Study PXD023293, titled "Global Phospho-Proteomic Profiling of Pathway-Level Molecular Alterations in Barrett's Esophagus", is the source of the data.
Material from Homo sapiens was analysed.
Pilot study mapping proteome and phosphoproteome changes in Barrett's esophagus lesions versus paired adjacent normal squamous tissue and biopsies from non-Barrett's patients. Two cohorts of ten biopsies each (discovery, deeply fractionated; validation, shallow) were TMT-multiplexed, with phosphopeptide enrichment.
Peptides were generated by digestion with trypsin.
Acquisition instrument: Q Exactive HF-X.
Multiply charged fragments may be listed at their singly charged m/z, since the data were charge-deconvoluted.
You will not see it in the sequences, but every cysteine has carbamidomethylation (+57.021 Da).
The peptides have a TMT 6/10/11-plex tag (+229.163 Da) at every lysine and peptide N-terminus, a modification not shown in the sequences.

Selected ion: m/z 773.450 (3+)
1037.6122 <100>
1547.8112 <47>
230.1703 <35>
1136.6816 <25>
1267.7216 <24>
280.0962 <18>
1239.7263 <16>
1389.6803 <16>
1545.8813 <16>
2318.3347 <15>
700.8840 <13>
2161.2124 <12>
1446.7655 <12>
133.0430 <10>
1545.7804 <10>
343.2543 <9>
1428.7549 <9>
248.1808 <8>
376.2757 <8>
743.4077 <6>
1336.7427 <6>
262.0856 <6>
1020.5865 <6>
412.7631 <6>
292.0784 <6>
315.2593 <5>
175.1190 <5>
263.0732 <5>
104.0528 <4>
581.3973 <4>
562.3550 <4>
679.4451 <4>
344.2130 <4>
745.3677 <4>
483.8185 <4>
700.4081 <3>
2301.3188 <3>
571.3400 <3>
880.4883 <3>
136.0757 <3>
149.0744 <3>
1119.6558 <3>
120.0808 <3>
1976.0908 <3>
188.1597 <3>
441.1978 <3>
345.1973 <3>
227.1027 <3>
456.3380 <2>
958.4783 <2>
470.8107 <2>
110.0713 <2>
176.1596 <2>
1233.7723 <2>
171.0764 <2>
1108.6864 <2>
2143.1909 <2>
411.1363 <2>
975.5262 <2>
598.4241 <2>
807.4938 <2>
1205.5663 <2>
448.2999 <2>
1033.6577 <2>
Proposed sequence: IIEDQQESLNKWK - 90%
Modified residues: only the fixed ones | Molecular formula: C96[13C]12H175N22[15N]3O30 | Calculated mass: 2317.3250 Da | Share of listed intensity explained: 16% | Bonds covered: 7 of 12 | Protein match: Lupus La protein (SSB, P05455) | Location: 318-330 | Protein's organism: Homo sapiens | Residues the ladder does not order: E3-D4, Q5-E7, S8-L9, N10-K11
Peak labels: {"tag ion": 230.17, "a1": 315.26, "b1": 343.25, "y1": 376.28, "b2": 456.34, "y2": 562.36, "b4": 700.41, "y4": 1033.66, "y6": 1233.77, "y12": 1976.09, "precursor": 2318.33}